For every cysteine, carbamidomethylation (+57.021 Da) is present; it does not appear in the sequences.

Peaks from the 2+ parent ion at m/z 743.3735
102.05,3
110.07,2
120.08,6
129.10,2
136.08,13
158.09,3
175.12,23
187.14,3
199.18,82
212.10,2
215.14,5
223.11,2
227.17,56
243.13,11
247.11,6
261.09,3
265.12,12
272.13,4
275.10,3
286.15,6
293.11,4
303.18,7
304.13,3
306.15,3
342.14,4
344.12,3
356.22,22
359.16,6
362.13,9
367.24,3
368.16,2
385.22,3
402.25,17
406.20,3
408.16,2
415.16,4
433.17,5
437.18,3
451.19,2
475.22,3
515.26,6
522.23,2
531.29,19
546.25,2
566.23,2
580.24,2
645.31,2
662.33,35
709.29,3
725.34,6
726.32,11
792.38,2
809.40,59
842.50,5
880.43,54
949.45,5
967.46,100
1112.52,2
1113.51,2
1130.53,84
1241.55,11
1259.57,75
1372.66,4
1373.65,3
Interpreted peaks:
175.12 → y1 +R
303.18 → y2 +Q
402.25 → y3 +V
531.29 → y4 +E
662.33 → y5 +M
809.40 → y6 +F
880.43 → y7 +A
967.46 → y8 +S
1130.53 → y9 +Y
1259.57 → y10 +E
1372.66 → y11 +L
227.17 → b2 +LL
356.22 → b3 +E
158.09 → y1-NH3
286.15 → y2-NH3
385.22 → y3-NH3
645.31 → y5-NH3
949.45 → y8-H2O
1112.52 → y9-H2O
1113.51 → y9-NH3
1241.55 → y10-H2O
199.18 → a2
215.14 → int(LE-CO)
243.13 → int(LE)
261.09 → int(ME)
265.12 → int(EY-CO)
275.10 → int(EY-H2O)
293.11 → int(EY)
306.15 → int(SAF)
406.20 → int(LEY)
408.16 → int(FME)
437.18 → int(SAFM)
102.05 → E immonium
120.08 → F immonium
136.08 → Y immonium
Putative peptide: LLEYSAFMEVQR
Confidence: near certain, 99%
Monoisotopic mass: 1484.7334 Da
Precursor error: -0.6 ppm
Explained intensity: 87%
Cleavages seen: 11 of 11
Neutral mass: 1484.732 Da

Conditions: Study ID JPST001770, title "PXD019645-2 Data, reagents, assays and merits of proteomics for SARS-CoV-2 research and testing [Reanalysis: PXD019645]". The digesting enzyme was trypsin. What were the spectra measured on? Orbitrap Fusion Lumos.